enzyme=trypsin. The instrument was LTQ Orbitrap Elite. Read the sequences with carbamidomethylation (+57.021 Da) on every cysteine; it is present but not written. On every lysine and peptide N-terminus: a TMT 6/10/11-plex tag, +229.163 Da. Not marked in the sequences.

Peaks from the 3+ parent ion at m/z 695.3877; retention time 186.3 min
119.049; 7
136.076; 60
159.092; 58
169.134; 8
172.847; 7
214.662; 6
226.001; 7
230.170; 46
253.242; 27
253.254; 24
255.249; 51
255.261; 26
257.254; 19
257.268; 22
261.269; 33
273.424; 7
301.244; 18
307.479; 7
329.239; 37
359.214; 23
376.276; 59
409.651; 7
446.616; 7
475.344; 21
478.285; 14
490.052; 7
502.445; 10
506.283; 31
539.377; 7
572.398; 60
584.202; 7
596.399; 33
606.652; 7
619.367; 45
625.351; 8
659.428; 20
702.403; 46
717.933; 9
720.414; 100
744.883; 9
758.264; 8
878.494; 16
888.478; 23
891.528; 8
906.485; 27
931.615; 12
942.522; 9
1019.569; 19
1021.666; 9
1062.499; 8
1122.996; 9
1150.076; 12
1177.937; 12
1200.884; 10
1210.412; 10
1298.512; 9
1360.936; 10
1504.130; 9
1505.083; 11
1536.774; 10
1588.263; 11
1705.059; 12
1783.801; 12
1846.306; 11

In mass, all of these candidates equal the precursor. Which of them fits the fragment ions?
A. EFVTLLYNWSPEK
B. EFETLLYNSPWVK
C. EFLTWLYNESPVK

C. A count of matched b and y ions gives 3 for A, 4 for B and 10 for C.

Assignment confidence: secure
Matched peaks: 720.414 -> b4+, 136.076 -> imm. Y, 572.398 -> y3+, 376.276 -> y1+, 159.092 -> imm. W, 702.403 -> b4-H2O+, 230.170 -> whole tag, 619.367 -> b3+, 506.283 -> b2+, 906.485 -> b5+, 359.214 -> b1+, 888.478 -> b5-H2O+, 475.344 -> y2+, 659.428 -> y4+, 1019.569 -> b6+, 878.494 -> a5+, 478.285 -> a2+